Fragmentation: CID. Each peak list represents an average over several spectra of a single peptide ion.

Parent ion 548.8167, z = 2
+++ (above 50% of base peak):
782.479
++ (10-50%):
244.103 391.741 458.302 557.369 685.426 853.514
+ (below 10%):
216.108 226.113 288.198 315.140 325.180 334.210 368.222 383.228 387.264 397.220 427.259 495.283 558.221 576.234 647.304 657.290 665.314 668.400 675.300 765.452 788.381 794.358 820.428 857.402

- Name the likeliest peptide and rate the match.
  GWAPQVAVLR
ID confidence: 99%

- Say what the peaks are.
  216.108: a2
226.113: internal PQ
244.103: b2
288.198: y2
315.140: b3
325.180: internal PQV
383.228: y7-NH3(2+)
387.264: y3
391.741: y7(2+)
427.259: y8(2+)
458.302: y4
495.283: internal PQVAV
557.369: y5
668.400: y6-NH3
685.426: y6
765.452: y7-NH3
782.479: y7
853.514: y8